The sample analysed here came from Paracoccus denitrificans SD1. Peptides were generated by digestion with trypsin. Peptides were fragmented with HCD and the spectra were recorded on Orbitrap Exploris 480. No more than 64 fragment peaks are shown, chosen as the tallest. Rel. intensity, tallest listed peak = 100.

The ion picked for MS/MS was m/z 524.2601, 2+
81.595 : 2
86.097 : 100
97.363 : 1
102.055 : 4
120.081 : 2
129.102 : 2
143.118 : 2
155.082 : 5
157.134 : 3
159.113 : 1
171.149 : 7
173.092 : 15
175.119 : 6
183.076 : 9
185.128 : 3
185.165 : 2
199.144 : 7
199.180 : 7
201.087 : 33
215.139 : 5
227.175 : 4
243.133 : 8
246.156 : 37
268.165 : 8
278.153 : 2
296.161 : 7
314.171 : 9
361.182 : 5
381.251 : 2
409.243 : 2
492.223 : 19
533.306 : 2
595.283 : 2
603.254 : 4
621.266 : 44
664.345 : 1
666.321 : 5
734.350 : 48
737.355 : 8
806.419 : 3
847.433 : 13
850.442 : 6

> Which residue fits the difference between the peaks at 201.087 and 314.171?
A difference of 113.084 is observed; it matches leucine or isoleucine (L/I), residue mass 113.084.

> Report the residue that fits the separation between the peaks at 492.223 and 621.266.
Peak-to-peak difference 129.043; matches glutamate (E), residue mass 129.043.

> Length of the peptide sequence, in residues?
Its length is 9 residues.

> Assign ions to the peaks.
y1 175.119
y2 246.156
y3 361.182
y4 492.223
y5 621.266
y6 734.350
y7 847.433
b2 201.087
b3 314.171
y5-H2O 603.254
b2-H2O 183.076
b3-H2O 296.161
b4-H2O 409.243
a1 102.055
a2 173.092
internal AI-CO 157.134
internal AI 185.128
internal IL-CO 199.180
internal LE-CO 215.139
internal IL 227.175
internal LE 243.133
imm L/I 86.097

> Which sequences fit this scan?
EAILEMDAR
Estimated confidence: very strong, 99%
Probable second peptide in the scan: VVIAAGDTFR/2 at m/z 524.79, with b2 199.144, y5 595.283, y6 666.321, y7 737.355, y8 850.442